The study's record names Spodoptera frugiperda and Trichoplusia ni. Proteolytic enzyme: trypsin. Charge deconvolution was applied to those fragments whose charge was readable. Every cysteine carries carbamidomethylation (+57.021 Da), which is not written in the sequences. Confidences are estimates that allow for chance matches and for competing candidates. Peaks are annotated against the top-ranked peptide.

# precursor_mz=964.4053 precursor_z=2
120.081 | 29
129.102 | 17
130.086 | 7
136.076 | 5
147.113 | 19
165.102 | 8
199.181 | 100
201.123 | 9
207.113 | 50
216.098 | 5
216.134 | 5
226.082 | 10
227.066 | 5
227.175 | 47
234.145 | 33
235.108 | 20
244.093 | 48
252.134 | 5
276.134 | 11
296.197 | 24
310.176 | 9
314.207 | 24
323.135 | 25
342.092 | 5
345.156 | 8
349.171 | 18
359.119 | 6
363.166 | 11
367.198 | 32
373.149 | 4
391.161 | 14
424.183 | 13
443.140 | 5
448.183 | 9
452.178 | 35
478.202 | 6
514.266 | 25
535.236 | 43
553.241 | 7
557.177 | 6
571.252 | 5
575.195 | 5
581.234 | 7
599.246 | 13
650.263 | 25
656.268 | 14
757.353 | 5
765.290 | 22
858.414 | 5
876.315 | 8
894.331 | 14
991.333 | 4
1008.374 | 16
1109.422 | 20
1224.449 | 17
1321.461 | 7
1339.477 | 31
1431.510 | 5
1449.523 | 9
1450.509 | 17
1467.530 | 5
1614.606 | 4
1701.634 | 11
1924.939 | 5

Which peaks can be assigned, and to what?
199.181,a2
207.113,int SF-CO
244.093,int QD
227.175,b2
535.236,y5
234.145,y2
1339.477,y12
120.081,imm(F)
650.263,y6
314.207,b3
296.197,b3-H2O
765.290,y7
1109.422,y10
235.108,int SF
147.113,y1
349.171,y3
1224.449,y11
1450.509,y13-NH3
129.102,y1-H2O
1008.374,y9
391.161,int FQD
894.331,y8
1701.634,y15
276.134,int FQ
363.166,int SFQ
1449.523,y13-H2O
201.123,int IS
876.315,y8-H2O
345.156,int SFQ-H2O
130.086,y1-NH3
1321.461,y12-H2O
359.119,int QDD
1467.530,y13
216.098,int TN
216.134,y2-H2O
1614.606,y14

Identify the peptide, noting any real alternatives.
LISFQDDTNEDDGEDSK (0.99)